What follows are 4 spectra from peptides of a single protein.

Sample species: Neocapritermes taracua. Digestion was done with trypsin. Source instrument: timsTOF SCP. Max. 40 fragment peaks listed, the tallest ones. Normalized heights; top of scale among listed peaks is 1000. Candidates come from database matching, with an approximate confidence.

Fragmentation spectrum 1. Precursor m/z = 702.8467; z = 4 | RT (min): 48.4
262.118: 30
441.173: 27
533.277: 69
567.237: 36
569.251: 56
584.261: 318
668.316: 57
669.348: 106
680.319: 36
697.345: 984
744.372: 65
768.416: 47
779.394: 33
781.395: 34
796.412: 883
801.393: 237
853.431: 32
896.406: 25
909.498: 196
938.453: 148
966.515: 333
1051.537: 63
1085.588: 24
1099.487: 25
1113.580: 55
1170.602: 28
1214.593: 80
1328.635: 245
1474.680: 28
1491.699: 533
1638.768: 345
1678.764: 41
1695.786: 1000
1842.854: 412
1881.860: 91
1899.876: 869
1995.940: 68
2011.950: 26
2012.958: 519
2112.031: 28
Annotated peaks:
m/z 533.277: y4
m/z 744.372: y6
m/z 801.393: y7
m/z 938.453: y8
m/z 1051.537: y9
m/z 1214.593: y10
m/z 1328.635: y11
m/z 1491.699: y12
m/z 1638.768: y13
m/z 1695.786: y14
m/z 1842.854: y15
m/z 1899.876: y16
m/z 2012.958: y17
m/z 2112.031: y18
m/z 584.261: b5
m/z 697.345: b6
m/z 796.412: b7
m/z 909.498: b8
m/z 966.515: b9
m/z 1113.580: b10
m/z 1170.602: b11
m/z 1474.680: y12-NH3
m/z 1678.764: y14-NH3
m/z 1995.940: y17-NH3
m/z 567.237: b5-NH3
m/z 680.319: b6-NH3
m/z 669.348: a6
m/z 768.416: a7
m/z 1085.588: a10
m/z 262.118: int(FN)
m/z 441.173: int(YNY)
m/z 569.251: int(PDENI)
m/z 668.316: int(PDENIV)
Leading candidate: KPDENIVLGFGFYNYLHGPNPFNR [confident]

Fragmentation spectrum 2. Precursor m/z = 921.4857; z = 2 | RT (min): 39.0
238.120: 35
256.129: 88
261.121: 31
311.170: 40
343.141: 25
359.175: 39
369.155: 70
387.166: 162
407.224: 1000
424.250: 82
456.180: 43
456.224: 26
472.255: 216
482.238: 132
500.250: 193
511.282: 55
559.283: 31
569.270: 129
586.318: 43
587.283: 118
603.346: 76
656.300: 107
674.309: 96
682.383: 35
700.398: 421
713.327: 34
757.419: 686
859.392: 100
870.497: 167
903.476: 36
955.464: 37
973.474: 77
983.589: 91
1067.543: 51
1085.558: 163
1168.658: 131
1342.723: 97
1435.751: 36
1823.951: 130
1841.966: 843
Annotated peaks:
m/z 407.224: y3
m/z 603.346: y5
m/z 700.398: y6
m/z 757.419: y7
m/z 870.497: y8
m/z 983.589: y9
m/z 1168.658: y11
m/z 1342.723: y13
m/z 256.129: b3
m/z 387.166: b4
m/z 500.250: b5
m/z 587.283: b6
m/z 674.309: b7
m/z 859.392: b9
m/z 1085.558: b11
m/z 1435.751: b15
m/z 586.318: y5-NH3
m/z 238.120: b3-H2O
m/z 369.155: b4-H2O
m/z 482.238: b5-H2O
m/z 569.270: b6-H2O
m/z 656.300: b7-H2O
m/z 713.327: b8-H2O
m/z 955.464: b10-NH3
m/z 1067.543: b11-H2O
m/z 472.255: a5
m/z 559.283: a6
m/z 1841.966: precursor
m/z 261.121: int(PY)
Leading candidate: GPTMLSSGQLIGPPVPYK [confident]

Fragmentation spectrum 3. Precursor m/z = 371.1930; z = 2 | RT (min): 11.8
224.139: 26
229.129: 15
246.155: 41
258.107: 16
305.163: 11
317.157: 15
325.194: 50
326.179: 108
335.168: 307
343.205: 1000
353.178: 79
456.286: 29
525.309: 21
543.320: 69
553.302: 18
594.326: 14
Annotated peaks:
m/z 246.155: y2
m/z 343.205: y3
m/z 456.286: y4
m/z 543.320: y5
m/z 229.129: y2-NH3
m/z 326.179: y3-NH3
m/z 525.309: y5-H2O
m/z 258.107: a3
Leading candidate: [Gln->pyro-Glu]-QSSLPAR [confident]

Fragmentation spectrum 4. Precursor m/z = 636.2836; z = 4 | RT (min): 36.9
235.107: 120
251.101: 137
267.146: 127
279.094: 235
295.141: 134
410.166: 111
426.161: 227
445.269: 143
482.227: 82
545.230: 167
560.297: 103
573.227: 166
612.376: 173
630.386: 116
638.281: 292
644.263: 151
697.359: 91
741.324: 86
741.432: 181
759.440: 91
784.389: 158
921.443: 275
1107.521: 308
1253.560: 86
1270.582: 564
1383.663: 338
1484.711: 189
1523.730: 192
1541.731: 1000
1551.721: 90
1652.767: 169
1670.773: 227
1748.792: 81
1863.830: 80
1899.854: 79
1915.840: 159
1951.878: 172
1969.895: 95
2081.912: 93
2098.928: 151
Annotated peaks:
m/z 445.269: y4
m/z 560.297: y5
m/z 697.359: y6
m/z 784.389: y7
m/z 921.443: y8
m/z 1107.521: y9
m/z 1270.582: y10
m/z 1383.663: y11
m/z 1484.711: y12
m/z 1541.731: y13
m/z 1670.773: y14
m/z 1969.895: y17
m/z 279.094: b2
m/z 426.161: b3
m/z 573.227: b4
m/z 644.263: b5
m/z 1253.560: y10-NH3
m/z 1523.730: y13-H2O
m/z 1652.767: y14-H2O
m/z 1951.878: y17-H2O
m/z 251.101: a2
m/z 545.230: a4
m/z 267.146: int(FF-CO)
m/z 295.141: int(FF)
m/z 410.166: int(DFF)
Leading candidate: YDFFANNEGTLYWHSHDGLQK [confident]

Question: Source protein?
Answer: Laccase BP76 (A0A0S3AND7).

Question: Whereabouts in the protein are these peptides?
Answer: YDFFANNEGTLYWHSHDGLQK (169-189), GPTMLSSGQLIGPPVPYK (256-273), KPDENIVLGFGFYNYLHGPNPFNR (427-450), QSSLPAR (580-586).

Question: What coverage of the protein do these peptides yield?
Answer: They cover 11% of the protein, 70 of its 657 residues.